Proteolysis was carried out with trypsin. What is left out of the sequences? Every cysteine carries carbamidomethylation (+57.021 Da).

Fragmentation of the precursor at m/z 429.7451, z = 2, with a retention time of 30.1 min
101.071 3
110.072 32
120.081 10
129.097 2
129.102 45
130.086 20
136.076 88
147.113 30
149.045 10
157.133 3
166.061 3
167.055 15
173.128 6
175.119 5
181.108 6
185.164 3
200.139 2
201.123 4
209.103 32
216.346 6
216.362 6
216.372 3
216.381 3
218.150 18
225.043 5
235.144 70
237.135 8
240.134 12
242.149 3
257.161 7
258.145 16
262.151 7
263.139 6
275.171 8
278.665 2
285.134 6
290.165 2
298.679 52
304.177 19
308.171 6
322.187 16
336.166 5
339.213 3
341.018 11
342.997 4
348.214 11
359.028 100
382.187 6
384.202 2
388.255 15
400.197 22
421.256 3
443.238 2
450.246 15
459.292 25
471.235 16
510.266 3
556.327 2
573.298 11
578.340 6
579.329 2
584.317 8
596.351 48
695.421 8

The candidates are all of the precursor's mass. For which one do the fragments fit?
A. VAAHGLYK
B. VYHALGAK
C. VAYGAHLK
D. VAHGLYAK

B - VYHALGAK. Tally of matched b and y ions: 2 for A, 11 for B, 1 for C and 3 for D.

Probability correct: 0.95
Assigned peaks:
- y1, 147.113
- y2, 218.150
- y3, 275.171
- y4, 388.255
- y5, 459.292
- y6, 596.351
- y6(2+), 298.679
- b2, 263.139
- b3, 400.197
- b4, 471.235
- b5, 584.317
- y1-H2O, 129.102
- y1-NH3, 130.086
- y2-H2O, 200.139
- y2-NH3, 201.123
- y3-H2O, 257.161
- y3-NH3, 258.145
- y6-NH3, 579.329
- y6-NH3(2+), 290.165
- b3-H2O, 382.187
- a2, 235.144
- a4, 443.238
- a5, 556.327
- int(HA-CO), 181.108
- int(HA), 209.103
- int(ALG), 242.149
- int(HAL), 322.187
- imm H, 110.072
- imm Y, 136.076